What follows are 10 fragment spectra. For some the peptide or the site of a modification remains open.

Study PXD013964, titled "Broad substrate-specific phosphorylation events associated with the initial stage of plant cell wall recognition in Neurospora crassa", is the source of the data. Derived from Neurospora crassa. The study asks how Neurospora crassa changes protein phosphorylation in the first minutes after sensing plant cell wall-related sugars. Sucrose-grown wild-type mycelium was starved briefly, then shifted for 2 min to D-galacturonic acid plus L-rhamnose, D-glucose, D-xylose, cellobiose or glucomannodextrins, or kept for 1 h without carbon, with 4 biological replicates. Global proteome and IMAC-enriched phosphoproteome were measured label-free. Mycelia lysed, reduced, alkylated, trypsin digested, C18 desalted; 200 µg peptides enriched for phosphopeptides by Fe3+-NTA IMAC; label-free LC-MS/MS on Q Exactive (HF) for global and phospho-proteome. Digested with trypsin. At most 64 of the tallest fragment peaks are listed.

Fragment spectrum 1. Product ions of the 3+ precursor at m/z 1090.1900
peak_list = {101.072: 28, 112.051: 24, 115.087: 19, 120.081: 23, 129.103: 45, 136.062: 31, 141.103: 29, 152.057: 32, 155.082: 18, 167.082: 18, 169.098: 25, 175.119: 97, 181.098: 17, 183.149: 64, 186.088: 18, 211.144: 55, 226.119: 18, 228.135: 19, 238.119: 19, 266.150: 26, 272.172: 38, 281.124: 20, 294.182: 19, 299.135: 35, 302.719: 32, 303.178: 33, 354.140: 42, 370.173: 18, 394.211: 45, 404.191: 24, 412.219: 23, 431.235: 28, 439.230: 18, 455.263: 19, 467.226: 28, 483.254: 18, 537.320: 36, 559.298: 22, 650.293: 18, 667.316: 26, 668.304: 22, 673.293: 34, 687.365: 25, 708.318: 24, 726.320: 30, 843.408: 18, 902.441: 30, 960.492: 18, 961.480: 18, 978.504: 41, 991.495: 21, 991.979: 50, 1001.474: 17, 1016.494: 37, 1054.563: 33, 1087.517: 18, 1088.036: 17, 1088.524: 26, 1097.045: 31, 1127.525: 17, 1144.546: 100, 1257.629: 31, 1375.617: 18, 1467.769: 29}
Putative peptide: QGQGLSNPLT(ph)PPAQMGGSPIIGANSQQQQQR
Probability correct: 0.50
Runners-up: QGQGLSNPLTPPAQMGGS(ph)PIIGANSQQQQQR 0.30; QGQGLS(ph)NPLTPPAQMGGSPIIGANSQQQQQR 0.10
Organism: Neurospora crassa
Annotated peaks, assuming the first: 101.07 (a1) | 141.10 (int. PA-CO) | 169.10 (int. PA) | 175.12 (y1) | 183.15 (int. PL-CO) | 186.09 (b2) | 211.14 (int. PL) | 266.15 (int. PPA) | 281.12 (int. SNP-H2O) | 299.14 (int. SNP) | 303.18 (y2) | 354.14 (b4-NH3) | 394.21 (int. PPAQ) | 412.22 (int. LSNP) | 431.24 (y3) | 467.23 (b5-NH3) | 559.30 (y4) | 667.32 (b7-H2O) | 668.30 (b7-NH3) | 687.37 (y5) | 902.44 (y7) | 978.50 (b10-H3PO4) | 991.50 (y19-NH3²⁺) | 1016.49 (y8) | 1087.52 (y9) | 1088.04 (y21-H2O²⁺) | 1088.52 (y21-NH3²⁺) | 1097.05 (y21²⁺) | 1127.53 (y10-NH3) | 1144.55 (y10) | 1257.63 (y11) | 1467.77 (y13)

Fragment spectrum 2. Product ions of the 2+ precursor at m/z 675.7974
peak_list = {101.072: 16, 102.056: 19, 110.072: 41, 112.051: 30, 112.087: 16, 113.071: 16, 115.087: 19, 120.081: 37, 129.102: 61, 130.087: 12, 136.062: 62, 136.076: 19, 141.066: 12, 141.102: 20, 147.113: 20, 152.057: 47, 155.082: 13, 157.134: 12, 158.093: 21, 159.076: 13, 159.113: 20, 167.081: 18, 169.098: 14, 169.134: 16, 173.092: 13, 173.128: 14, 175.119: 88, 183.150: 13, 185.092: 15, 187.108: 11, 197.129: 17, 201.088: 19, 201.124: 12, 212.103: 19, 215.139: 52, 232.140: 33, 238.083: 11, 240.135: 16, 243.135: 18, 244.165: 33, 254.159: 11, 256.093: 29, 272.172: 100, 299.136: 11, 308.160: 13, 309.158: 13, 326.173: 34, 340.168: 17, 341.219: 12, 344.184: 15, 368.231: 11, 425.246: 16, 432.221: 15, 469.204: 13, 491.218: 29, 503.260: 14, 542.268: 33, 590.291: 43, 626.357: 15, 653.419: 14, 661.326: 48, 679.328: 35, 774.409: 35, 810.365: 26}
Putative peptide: EITVMHGSGS(ph)PR
Probability correct: 0.80
Runners-up: EITVMHGS(ph)GSPR 0.15
Organism: Neurospora crassa
Annotated peaks, assuming the first: 102.06 (a1) | 110.07 (Imm-H) | 112.09 (Imm-R-NH3) | 158.09 (y1-NH3) | 175.12 (y1) | 215.14 (a2) | 243.14 (b2) | 254.16 (y2-H2O) | 272.17 (y2) | 326.17 (b3-H2O) | 340.17 (y7-H3PO4²⁺) | 344.18 (b3) | 425.25 (b4-H2O) | 491.22 (b10-H3PO4²⁺) | 542.27 (y6-H3PO4) | 679.33 (y7-H3PO4) | 810.37 (y8-H3PO4)

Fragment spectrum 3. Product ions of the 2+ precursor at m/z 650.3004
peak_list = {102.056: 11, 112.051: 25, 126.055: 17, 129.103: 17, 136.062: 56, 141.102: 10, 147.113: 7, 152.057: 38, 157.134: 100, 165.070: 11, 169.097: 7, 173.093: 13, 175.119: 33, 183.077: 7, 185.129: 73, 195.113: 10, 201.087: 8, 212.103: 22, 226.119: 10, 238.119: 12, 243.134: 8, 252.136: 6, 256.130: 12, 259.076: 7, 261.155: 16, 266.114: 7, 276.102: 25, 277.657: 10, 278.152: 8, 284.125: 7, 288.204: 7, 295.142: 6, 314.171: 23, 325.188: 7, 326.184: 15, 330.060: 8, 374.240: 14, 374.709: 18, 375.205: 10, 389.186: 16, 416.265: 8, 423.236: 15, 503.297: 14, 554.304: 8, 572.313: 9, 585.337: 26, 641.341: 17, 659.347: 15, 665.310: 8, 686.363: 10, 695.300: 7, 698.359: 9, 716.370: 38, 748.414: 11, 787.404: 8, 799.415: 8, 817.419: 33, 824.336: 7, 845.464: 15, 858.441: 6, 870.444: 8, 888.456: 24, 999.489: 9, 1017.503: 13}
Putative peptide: ALEATGSS(ph)SGAIR
Probability correct: 0.70
Runners-up: ALEATGS(ph)SSGAIR 0.25
Organism: Neurospora crassa
Annotated peaks, assuming the first: 102.06 (Imm-E) | 157.13 (a2) | 175.12 (y1) | 185.13 (b2) | 288.20 (y2) | 314.17 (b3) | 416.27 (y4) | 503.30 (y5) | 572.31 (y6-H3PO4) | 659.35 (y7-H3PO4) | 716.37 (y8-H3PO4) | 817.42 (y9-H3PO4) | 888.46 (y10-H3PO4) | 1017.50 (y11-H3PO4)

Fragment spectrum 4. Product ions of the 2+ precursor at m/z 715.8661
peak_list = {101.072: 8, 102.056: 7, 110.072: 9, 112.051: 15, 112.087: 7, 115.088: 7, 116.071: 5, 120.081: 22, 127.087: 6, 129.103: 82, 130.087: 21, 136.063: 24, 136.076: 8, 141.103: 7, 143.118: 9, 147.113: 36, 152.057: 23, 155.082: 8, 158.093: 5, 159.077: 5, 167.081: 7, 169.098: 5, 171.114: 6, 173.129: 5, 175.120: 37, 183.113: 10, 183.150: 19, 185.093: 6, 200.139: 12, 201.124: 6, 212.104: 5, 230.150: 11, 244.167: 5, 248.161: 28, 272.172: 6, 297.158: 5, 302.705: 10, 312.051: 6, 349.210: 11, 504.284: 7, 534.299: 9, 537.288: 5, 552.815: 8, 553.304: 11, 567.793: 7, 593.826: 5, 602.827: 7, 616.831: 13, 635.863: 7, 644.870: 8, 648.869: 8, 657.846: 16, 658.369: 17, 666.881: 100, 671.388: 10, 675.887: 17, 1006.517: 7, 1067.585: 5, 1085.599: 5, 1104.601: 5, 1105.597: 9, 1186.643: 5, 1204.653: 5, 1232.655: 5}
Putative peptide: KVVT(ph)RETSTTTK
Probability correct: 0.60
Runners-up: KVVTRET(ph)STTTK 0.35
Organism: Neurospora crassa
Annotated peaks, assuming the first: 102.06 (Imm-E) | 112.09 (Imm-R-NH3) | 129.10 (y1-H2O) | 130.09 (y1-NH3) | 147.11 (y1) | 230.15 (y2-H2O) | 248.16 (y2) | 349.21 (y3) | 537.29 (y5) | 553.30 (y10-H3PO4²⁺) | 593.83 (b11-H3PO4²⁺) | 602.83 (y11-H3PO4²⁺) | 666.88 (p-H3PO4²⁺) | 1006.52 (y9-H3PO4) | 1085.60 (b10-H3PO4) | 1105.60 (y10-H3PO4) | 1186.64 (b11-H3PO4) | 1204.65 (y11-H3PO4)

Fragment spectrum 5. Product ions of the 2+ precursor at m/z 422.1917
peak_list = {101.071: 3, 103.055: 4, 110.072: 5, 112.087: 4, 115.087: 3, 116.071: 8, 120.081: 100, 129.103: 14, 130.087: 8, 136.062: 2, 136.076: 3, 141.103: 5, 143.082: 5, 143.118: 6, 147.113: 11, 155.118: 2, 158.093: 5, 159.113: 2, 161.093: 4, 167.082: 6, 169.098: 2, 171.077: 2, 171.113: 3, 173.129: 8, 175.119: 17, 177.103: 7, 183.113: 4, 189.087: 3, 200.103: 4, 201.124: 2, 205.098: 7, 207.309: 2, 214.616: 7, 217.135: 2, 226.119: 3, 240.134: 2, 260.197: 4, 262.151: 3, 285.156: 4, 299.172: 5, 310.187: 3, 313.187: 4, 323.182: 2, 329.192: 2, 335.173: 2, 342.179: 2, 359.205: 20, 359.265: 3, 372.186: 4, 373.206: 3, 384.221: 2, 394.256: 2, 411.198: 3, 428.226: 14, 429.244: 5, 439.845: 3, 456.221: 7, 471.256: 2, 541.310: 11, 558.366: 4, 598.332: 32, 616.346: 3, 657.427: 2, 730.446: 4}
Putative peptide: FGLS(ph)PSR
Probability correct: 0.99
Calculated monoisotopic mass: 842.3688 Da; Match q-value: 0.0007; Organism: Neurospora crassa; Order taken from the database: F1-G2, L3-S4
Annotated peaks: 112.09 (Imm-R-NH3) | 120.08 (Imm-F) | 143.12 (int. GL-CO) | 158.09 (y1-NH3) | 171.11 (int. GL) | 175.12 (y1) | 177.10 (a2) | 205.10 (b2) | 214.62 (y4-H3PO4²⁺) | 262.15 (y2) | 342.18 (y3-NH3) | 359.21 (y3) | 373.21 (p-H3PO4²⁺) | 428.23 (y4-H3PO4) | 541.31 (y5-H3PO4) | 598.33 (y6-H3PO4)

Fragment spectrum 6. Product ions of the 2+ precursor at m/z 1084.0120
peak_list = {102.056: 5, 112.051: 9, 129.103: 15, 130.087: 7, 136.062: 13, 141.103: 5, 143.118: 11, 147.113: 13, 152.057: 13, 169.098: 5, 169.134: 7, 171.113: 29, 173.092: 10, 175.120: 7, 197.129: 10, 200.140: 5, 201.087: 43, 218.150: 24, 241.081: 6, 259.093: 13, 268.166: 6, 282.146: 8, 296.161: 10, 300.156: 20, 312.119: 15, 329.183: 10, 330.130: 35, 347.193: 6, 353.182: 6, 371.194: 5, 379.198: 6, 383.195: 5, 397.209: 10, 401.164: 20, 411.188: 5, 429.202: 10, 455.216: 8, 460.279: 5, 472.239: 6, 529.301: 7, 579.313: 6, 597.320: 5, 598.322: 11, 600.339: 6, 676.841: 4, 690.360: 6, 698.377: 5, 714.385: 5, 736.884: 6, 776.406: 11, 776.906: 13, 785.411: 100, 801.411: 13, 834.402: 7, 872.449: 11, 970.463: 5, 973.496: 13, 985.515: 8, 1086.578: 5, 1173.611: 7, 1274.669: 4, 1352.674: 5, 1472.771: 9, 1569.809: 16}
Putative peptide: VAEEAPPTTSLTASNAS(ph)LEAK
Probability correct: 0.98
Calculated monoisotopic mass: 2166.0093 Da; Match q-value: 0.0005; Organism: Neurospora crassa; Order taken from the database: V1-A2, P6-S17
Annotated peaks: 102.06 (Imm-E) | 129.10 (y1-H2O) | 130.09 (y1-NH3) | 141.10 (int. AP-CO) | 143.12 (a2) | 147.11 (y1) | 169.10 (int. AP) | 171.11 (b2) | 173.09 (int. TA) | 200.14 (y2-H2O) | 201.09 (int. AE) | 218.15 (y2) | 241.08 (int. EE-H2O) | 259.09 (int. EE) | 282.15 (b3-H2O) | 296.16 (int. PPT) | 300.16 (b3) | 312.12 (int. AEE-H2O) | 329.18 (y3-H2O) | 330.13 (int. AEE) | 347.19 (y3) | 397.21 (int. PPTT) | 401.16 (int. AEEA) | 411.19 (b4-H2O) | 429.20 (b4) | 460.28 (y4) | 529.30 (y5-H3PO4) | 600.34 (y6-H3PO4) | 714.39 (y7-H3PO4) | 736.88 (y15-H3PO4²⁺) | 785.41 (y16-H3PO4²⁺) | 801.41 (y8-H3PO4) | 834.40 (y16²⁺) | 872.45 (y9-H3PO4) | 973.50 (y10-H3PO4) | 1086.58 (y11-H3PO4) | 1173.61 (y12-H3PO4) | 1274.67 (y13-H3PO4) | 1472.77 (y15-H3PO4) | 1569.81 (y16-H3PO4)

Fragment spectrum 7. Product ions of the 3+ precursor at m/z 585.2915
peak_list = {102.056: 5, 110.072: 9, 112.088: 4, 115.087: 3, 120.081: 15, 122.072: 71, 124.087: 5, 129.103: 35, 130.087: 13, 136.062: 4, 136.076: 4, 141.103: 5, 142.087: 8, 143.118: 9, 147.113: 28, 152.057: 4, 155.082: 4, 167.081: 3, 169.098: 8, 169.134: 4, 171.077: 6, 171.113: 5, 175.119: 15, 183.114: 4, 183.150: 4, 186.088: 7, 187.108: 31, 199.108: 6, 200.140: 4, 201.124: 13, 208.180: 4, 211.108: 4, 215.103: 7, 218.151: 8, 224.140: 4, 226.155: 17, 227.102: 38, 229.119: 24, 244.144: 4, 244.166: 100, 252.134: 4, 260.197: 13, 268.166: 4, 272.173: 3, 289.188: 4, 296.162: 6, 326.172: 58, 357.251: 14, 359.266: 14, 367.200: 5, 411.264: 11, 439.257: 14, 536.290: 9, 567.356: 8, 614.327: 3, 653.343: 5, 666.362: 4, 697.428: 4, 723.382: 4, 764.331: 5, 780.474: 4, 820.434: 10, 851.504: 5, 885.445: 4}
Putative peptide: RSPT(ph)LEVAPANYSLR
Probability correct: 0.55
Runners-up: RS(ph)PTLEVAPANYSLR 0.35
Organism: Neurospora crassa
Annotated peaks, assuming the first: 102.06 (Imm-E) | 112.09 (Imm-R-NH3) | 136.08 (Imm-Y) | 175.12 (y1) | 244.14 (b2) | 666.36 (b6-H3PO4) | 723.38 (y6) | 764.33 (b6) | 820.43 (y7)

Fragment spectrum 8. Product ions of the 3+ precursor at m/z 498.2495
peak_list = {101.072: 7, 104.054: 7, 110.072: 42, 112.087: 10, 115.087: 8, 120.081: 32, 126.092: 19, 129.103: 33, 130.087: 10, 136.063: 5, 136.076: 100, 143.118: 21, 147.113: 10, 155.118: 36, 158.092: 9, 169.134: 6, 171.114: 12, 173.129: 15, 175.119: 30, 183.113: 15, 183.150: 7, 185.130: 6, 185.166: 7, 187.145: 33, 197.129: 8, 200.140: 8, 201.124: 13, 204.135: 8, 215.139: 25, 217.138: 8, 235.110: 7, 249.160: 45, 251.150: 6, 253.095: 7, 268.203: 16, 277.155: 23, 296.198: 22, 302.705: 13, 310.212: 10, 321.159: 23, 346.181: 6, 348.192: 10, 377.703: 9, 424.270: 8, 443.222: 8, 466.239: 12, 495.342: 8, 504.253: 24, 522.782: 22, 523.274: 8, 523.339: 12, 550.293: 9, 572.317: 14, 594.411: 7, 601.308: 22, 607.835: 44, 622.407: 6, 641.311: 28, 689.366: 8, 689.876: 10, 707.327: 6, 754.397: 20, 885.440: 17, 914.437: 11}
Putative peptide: S(ph)LITLMLHNNTR
Probability correct: 0.95
Calculated monoisotopic mass: 1491.7269 Da; Organism: Neurospora crassa; Order taken from the database: S1-I3, T4-L5, N9-T11
Annotated peaks: 104.05 (Imm-M) | 110.07 (Imm-H) | 112.09 (Imm-R-NH3) | 158.09 (y1-NH3) | 175.12 (y1) | 183.11 (b2-H3PO4) | 253.10 (a2) | 296.20 (b3-H3PO4) | 321.16 (y5²⁺) | 346.18 (int. TLM) | 377.70 (y6²⁺) | 443.22 (y7²⁺) | 504.25 (y4) | 550.29 (y9²⁺) | 641.31 (y5) | 754.40 (y6) | 885.44 (y7)

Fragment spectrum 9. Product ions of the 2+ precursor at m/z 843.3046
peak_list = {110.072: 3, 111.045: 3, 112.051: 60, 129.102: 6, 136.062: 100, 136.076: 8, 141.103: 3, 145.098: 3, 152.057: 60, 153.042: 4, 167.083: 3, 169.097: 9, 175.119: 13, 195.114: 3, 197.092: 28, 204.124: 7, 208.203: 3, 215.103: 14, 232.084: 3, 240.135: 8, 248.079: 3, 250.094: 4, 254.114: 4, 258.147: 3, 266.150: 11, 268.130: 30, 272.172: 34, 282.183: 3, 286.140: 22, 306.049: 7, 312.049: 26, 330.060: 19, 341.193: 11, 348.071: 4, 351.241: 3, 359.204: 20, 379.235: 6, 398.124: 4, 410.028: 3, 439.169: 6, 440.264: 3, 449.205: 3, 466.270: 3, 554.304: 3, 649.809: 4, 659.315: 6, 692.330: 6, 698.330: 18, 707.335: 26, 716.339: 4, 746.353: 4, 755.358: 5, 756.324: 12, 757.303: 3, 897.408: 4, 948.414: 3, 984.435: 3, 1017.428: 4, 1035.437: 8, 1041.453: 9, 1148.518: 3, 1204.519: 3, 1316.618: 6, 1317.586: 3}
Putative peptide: (ac)-ATAYGS(ph)NSC(cam)NVS(ph)PR
Probability correct: 0.65
Runners-up: (ac)-ATAYGSNS(ph)C(cam)NVS(ph)PR 0.35
Organism: Neurospora crassa
Annotated peaks, assuming the first: 136.08 (Imm-Y) | 175.12 (y1) | 197.09 (b2-H2O) | 215.10 (b2) | 258.15 (a3) | 268.13 (b3-H2O) | 272.17 (y2) | 286.14 (b3) | 341.19 (y3-H3PO4) | 439.17 (y3) | 440.26 (y4-H3PO4) | 449.21 (b4) | 554.30 (y5-H3PO4)

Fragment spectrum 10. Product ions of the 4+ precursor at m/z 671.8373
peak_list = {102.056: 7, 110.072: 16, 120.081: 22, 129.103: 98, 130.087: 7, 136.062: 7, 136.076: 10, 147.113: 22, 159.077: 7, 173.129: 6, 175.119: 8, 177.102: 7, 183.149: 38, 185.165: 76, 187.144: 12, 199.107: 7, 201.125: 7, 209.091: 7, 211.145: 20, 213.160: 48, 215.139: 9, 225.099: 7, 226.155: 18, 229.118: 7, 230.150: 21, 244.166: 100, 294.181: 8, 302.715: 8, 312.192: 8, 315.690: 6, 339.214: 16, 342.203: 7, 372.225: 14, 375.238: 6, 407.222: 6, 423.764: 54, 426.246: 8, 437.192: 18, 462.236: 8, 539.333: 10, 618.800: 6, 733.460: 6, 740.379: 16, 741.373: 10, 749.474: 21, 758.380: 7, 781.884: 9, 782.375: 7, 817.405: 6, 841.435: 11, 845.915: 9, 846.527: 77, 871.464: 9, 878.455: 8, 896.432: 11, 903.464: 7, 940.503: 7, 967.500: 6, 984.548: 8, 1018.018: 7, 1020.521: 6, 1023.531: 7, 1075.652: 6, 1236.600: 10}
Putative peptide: IVEPLTGAGS(ph)TVSEAAHLINERDPK
Probability correct: 0.50
Runners-up: IVEPLTGAGST(ph)VSEAAHLINERDPK 0.35; something unlisted 0.15
Organism: Neurospora crassa
Annotated peaks, assuming the first: 102.06 (Imm-E) | 110.07 (Imm-H) | 129.10 (y1-H2O) | 130.09 (y1-NH3) | 147.11 (y1) | 185.17 (a2) | 213.16 (b2) | 226.16 (y2-H2O) | 244.17 (y2) | 294.18 (int. PLT-H2O) | 312.19 (int. PLT) | 342.20 (b3) | 618.80 (y23⁴⁺) | 740.38 (y13²⁺) | 758.38 (y6) | 871.46 (y7) | 903.46 (y17-H3PO4²⁺) | 967.50 (y19-H3PO4²⁺) | 984.55 (y8) | 1018.02 (y20-H3PO4²⁺) | 1236.60 (y23²⁺)